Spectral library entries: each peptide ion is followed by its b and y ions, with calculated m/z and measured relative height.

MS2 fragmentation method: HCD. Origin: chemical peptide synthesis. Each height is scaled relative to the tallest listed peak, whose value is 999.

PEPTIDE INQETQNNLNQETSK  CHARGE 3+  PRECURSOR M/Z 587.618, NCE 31
mz 147.113 intens 50 "y1" / mz 228.134 intens 360 "b2" / mz 234.145 intens 60 "y2" / mz 335.193 intens 210 "y3" / mz 356.193 intens 170 "b3" /
mz 410.214 intens 40 "y7++" / mz 464.235 intens 170 "y4" / mz 485.235 intens 250 "b4" / mz 586.283 intens 80 "b5" / mz 592.294 intens 210 "y5" /
mz 706.337 intens 999 "y6" / mz 714.342 intens 120 "b6" / mz 819.421 intens 250 "y7" / mz 828.385 intens 110 "b7" / mz 933.464 intens 160 "y8" /
mz 942.428 intens 150 "b8" / mz 1047.506 intens 130 "y9"

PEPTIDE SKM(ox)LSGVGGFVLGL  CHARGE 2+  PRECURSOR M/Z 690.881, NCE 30
mz 132.102 intens 430 "y1" / mz 189.123 intens 839 "y2" / mz 216.134 intens 170 "b2" / mz 302.207 intens 759 "y3" / mz 363.170 intens 50 "b3" /
mz 401.276 intens 170 "y4" / mz 417.213 intens 90 "b9++" / mz 476.254 intens 210 "b4" / mz 490.747 intens 290 "b10++" / mz 540.281 intens 220 "b11++" /
mz 563.286 intens 150 "b5" / mz 596.823 intens 50 "b12++" / mz 620.307 intens 110 "b6" / mz 625.334 intens 70 "b13++" / mz 662.387 intens 130 "y7" /
mz 719.376 intens 340 "b7" / mz 776.397 intens 80 "b8" / mz 818.477 intens 40 "y9" / mz 833.419 intens 270 "b9" / mz 980.487 intens 779 "b10" /
mz 1079.555 intens 999 "b11" / mz 1192.639 intens 180 "b12" / mz 1249.661 intens 50 "b13"

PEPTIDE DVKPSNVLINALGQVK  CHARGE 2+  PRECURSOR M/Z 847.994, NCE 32
mz 147.113 intens 60 "y1" / mz 215.103 intens 40 "b2" / mz 246.181 intens 90 "y2" / mz 343.198 intens 30 "b3" / mz 374.240 intens 30 "y3" /
mz 427.243 intens 10 "b8++" / mz 431.261 intens 200 "y4" / mz 440.250 intens 40 "b4" / mz 483.785 intens 10 "b9++" / mz 527.282 intens 20 "b5" /
mz 540.806 intens 20 "b10++" / mz 544.345 intens 100 "y5" / mz 576.325 intens 60 "b11++" / mz 615.382 intens 100 "y6" / mz 641.325 intens 20 "b6" /
mz 676.898 intens 170 "y13++" / mz 729.425 intens 280 "y7" / mz 740.394 intens 60 "b7" / mz 740.946 intens 410 "y14++" / mz 790.480 intens 70 "y15++" /
mz 842.509 intens 200 "y8" / mz 853.478 intens 40 "b8" / mz 955.594 intens 280 "y9" / mz 966.562 intens 30 "b9" / mz 1054.662 intens 80 "y10" /
mz 1080.605 intens 10 "b10" / mz 1151.642 intens 40 "b11" / mz 1168.705 intens 60 "y11" / mz 1255.737 intens 100 "y12" / mz 1264.726 intens 10 "b12" /
mz 1321.747 intens 20 "b13" / mz 1352.790 intens 999 "y13" / mz 1449.806 intens 20 "b14"

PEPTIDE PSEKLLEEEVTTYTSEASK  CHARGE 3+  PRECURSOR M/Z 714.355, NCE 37
mz 147.113 intens 330 "y1" / mz 185.092 intens 370 "b2" / mz 234.145 intens 440 "y2" / mz 305.182 intens 480 "y3" / mz 314.135 intens 240 "b3" /
mz 399.224 intens 60 "b7++" / mz 434.225 intens 250 "y4" / mz 442.230 intens 350 "b4" / mz 463.745 intens 110 "b8++" / mz 521.257 intens 549 "y5" /
mz 528.266 intens 150 "b9++" / mz 555.314 intens 380 "b5" / mz 622.304 intens 999 "y6" / mz 628.324 intens 40 "b11++" / mz 668.398 intens 230 "b6" /
mz 785.368 intens 769 "y7" / mz 797.440 intens 260 "b7" / mz 886.415 intens 549 "y8" / mz 926.483 intens 230 "b8" / mz 987.463 intens 679 "y9" /
mz 1055.526 intens 360 "b9" / mz 1086.531 intens 130 "y10" / mz 1154.594 intens 90 "b10"

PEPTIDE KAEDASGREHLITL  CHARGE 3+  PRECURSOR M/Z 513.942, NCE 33
mz 132.102 intens 270 "y1" / mz 200.139 intens 40 "b2" / mz 233.150 intens 879 "y2" / mz 329.182 intens 30 "b3" / mz 346.234 intens 20 "y3" /
mz 444.209 intens 60 "b4" / mz 472.725 intens 30 "b9++" / mz 515.246 intens 10 "b5" / mz 541.255 intens 999 "b10++" / mz 597.797 intens 889 "b11++" /
mz 654.339 intens 190 "b12++" / mz 704.863 intens 30 "b13++" / mz 1081.502 intens 20 "b10"

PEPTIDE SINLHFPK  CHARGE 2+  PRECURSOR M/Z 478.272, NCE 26
mz 147.113 intens 120 "y1" / mz 201.123 intens 320 "b2" / mz 244.166 intens 290 "y2" / mz 315.166 intens 180 "b3" / mz 378.214 intens 370 "y6++" /
mz 391.234 intens 240 "y3" / mz 428.250 intens 50 "b4" / mz 434.756 intens 130 "y7++" / mz 528.293 intens 230 "y4" / mz 565.309 intens 150 "b5" /
mz 641.377 intens 200 "y5" / mz 712.378 intens 190 "b6" / mz 755.420 intens 999 "y6" / mz 809.430 intens 20 "b7"

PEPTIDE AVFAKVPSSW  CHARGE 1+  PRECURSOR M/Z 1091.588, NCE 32
mz 171.113 intens 50 "b2" / mz 205.097 intens 20 "y1" / mz 292.129 intens 30 "y2" / mz 318.181 intens 519 "b3" / mz 389.218 intens 420 "b4" /
mz 476.214 intens 160 "y4" / mz 517.313 intens 240 "b5" / mz 575.282 intens 70 "y5" / mz 616.382 intens 999 "b6" / mz 703.377 intens 20 "y6" /
mz 713.434 intens 30 "b7" / mz 887.499 intens 20 "b9"